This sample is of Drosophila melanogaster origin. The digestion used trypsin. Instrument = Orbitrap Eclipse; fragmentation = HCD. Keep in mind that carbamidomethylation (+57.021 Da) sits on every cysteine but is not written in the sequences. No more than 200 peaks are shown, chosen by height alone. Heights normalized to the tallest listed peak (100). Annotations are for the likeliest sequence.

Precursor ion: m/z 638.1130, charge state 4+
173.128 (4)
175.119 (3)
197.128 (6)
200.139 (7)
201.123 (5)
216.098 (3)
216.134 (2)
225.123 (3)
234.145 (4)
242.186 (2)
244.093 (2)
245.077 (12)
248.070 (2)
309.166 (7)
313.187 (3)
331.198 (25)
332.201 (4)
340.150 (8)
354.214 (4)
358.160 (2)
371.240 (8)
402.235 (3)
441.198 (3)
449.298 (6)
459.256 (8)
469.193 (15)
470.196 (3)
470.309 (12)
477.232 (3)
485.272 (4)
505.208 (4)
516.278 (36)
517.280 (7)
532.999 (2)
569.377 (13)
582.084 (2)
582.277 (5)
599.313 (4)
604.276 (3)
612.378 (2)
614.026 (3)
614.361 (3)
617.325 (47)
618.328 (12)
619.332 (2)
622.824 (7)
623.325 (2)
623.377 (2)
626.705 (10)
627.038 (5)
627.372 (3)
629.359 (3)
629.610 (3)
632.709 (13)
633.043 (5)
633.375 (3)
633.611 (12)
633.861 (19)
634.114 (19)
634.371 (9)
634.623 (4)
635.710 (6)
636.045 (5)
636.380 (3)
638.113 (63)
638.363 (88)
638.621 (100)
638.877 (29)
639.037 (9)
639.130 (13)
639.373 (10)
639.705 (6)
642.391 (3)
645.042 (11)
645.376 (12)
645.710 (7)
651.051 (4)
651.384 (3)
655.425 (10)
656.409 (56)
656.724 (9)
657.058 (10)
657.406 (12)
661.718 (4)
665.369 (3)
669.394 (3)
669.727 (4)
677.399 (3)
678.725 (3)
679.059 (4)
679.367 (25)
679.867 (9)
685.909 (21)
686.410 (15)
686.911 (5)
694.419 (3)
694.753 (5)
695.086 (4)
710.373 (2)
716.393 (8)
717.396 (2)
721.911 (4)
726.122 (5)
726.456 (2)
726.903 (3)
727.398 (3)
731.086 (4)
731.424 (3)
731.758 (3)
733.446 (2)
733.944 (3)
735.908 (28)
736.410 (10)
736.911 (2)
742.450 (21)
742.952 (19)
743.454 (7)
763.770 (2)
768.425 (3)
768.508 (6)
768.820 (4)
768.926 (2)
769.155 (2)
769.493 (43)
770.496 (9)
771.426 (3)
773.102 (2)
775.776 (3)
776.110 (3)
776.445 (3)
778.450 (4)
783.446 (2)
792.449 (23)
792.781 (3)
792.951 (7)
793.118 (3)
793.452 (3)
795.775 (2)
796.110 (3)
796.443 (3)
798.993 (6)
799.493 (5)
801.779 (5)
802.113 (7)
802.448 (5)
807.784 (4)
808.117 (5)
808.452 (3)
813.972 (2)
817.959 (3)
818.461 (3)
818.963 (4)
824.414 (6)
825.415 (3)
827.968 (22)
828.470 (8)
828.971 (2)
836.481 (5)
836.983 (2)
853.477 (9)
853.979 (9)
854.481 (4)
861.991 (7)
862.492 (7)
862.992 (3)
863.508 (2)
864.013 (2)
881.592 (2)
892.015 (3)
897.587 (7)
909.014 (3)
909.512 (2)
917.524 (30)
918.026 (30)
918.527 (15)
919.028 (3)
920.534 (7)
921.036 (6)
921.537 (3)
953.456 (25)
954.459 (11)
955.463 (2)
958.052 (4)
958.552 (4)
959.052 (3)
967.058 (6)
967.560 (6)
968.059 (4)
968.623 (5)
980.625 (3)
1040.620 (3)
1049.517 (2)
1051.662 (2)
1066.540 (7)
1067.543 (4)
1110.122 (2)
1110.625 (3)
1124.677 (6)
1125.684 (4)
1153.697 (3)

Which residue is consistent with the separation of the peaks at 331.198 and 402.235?
Gap of 71.037 observed, consistent with residue mass 71.037 for alanine (A).

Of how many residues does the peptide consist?
The peptide has 24 residues.

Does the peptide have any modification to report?
Yes, it bears cyclisation to pyroglutamate on the N-terminus.

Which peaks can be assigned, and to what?
234.145: y2 +SK
331.198: y3 +P
402.235: y4 +A
459.256: y5 +G
516.278: y6 +G
617.325: y7 +T
309.166: y7^2+
716.393: y8 +V
642.391: y13^2+
685.909: y14^2+ +S
742.450: y15^2+ +L
798.993: y16^2+ +L
532.999: y16^3+
863.508: y17^2+ +E
920.534: y18^2+ +N
614.026: y18^3+
656.724: y19^3+ +K
694.419: y20^3+ +L
775.776: y22^3+ +DE
582.084: y22^4+
225.123: b2 +(pyro)-QL
340.150: b3 +D
469.193: b4 +E
582.277: b5 +L
710.373: b6 +K
824.414: b7 +N
953.456: b8 +E
477.232: b8^2+
1066.540: b9 +L
768.425: b13^2+
817.959: b14^2+ +V
853.477: b15^2+ +A
917.524: b16^2+ +K
967.058: b17^2+ +V
645.042: b17^3+
678.725: b18^3+ +T
1110.122: b21^2+ +GGA
801.779: b23^3+ +PS
216.134: y2-H2O
313.187: y3-H2O
599.313: y7-H2O
677.399: y14-NH3^2+
733.446: y15-H2O^2+
733.944: y15-NH3^2+
1049.517: b9-NH3
909.014: b16-NH3^2+
958.052: b17-H2O^2+
197.128: a2
441.198: a4
633.611: precursor-H2O^4+
633.861: precursor-NH3^4+
638.113: precursor^4+
173.128: internal-LS-CO
200.139: internal-AK
201.123: internal-LS
216.098: internal-TGG
242.186: internal-LK
244.093: internal-NE
245.077: internal-DE
358.160: internal-LDE
470.309: internal-LSLR
485.272: internal-ELKN
332.201: y3 13C
470.196: b4 13C
517.280: y6 13C
614.361: y18^3+ 13C
618.328: y7 13C
619.332: y7 13C2
634.114: precursor-NH3^4+ 13C
634.371: precursor-NH3^4+ 13C2
634.623: precursor-NH3^4+ 13C3
638.363: precursor^4+ 13C
645.376: b17^3+ 13C
645.710: b17^3+ 13C2
657.058: y19^3+ 13C
679.059: b18^3+ 13C
686.410: y14^2+ 13C
686.911: y14^2+ 13C2
694.753: y20^3+ 13C
695.086: y20^3+ 13C2
717.396: y8 13C
742.952: y15^2+ 13C
743.454: y15^2+ 13C2
768.926: b13^2+ 13C
776.110: y22^3+ 13C
776.445: y22^3+ 13C2
799.493: y16^2+ 13C
802.113: b23^3+ 13C
802.448: b23^3+ 13C2
818.461: b14^2+ 13C
818.963: b14^2+ 13C2
825.415: b7 13C
853.979: b15^2+ 13C
854.481: b15^2+ 13C2
864.013: y17^2+ 13C
909.512: b16-NH3^2+ 13C
918.026: b16^2+ 13C
918.527: b16^2+ 13C2
919.028: b16^2+ 13C3
921.036: y18^2+ 13C
921.537: y18^2+ 13C2
954.459: b8 13C
955.463: b8 13C2
958.552: b17-H2O^2+ 13C
959.052: b17-H2O^2+ 13C2
967.560: b17^2+ 13C
968.059: b17^2+ 13C2
1067.543: b9 13C
1110.625: b21^2+ 13C

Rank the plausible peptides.
(pyro)-QLDELKNELLSLRVAKVTGGAPSK [0.99]